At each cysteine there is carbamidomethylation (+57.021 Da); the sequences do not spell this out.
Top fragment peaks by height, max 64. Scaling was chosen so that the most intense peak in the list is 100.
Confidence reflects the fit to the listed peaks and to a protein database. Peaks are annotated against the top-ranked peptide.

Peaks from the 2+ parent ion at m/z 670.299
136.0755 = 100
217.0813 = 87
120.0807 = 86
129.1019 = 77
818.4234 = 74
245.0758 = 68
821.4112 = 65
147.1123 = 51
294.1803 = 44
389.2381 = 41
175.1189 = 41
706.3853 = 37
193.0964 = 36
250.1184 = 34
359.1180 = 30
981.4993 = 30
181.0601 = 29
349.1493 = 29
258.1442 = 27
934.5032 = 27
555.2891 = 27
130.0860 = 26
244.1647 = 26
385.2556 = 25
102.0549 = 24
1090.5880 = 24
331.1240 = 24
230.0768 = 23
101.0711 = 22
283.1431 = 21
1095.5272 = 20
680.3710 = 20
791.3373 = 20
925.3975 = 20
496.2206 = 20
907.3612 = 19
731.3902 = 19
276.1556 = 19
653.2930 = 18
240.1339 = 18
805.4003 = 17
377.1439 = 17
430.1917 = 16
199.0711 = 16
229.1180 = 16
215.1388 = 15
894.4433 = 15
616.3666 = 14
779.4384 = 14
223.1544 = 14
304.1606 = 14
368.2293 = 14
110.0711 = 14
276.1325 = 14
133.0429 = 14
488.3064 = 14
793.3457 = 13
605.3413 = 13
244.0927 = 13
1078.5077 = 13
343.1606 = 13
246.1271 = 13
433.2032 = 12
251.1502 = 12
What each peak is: imm. Q at 101.0711, imm. E at 102.0549, y1-H2O at 129.1019, y1-NH3 at 130.0860, imm. Y at 136.0755, y1 at 147.1123, a2 at 217.0813, b2 at 245.0758, y2-H2O at 258.1442, y2 at 276.1556, a3 at 331.1240, DQV internal at 343.1606, b3 at 359.1180, y3 at 389.2381, SDQV internal at 430.1917, y4 at 488.3064, y5 at 616.3666, y6 at 731.3902, y7 at 818.4234, y9-NH3 at 1078.5077, y9 at 1095.5272
Peptide: DENYSDQVLEK
P(correct): 90%
Lower-ranked matches: nothing close
Formula: C56H86N14O24
Monoisotopic mass: 1338.5939 Da
Bonds covered: 9 of 10
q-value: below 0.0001
Protein's organism: Mytilus edulis

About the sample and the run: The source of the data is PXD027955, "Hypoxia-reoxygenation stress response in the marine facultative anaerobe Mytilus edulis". Source species: Mytilus edulis. Protein cleavage by trypsin. The instrument in this experiment was Q Exactive.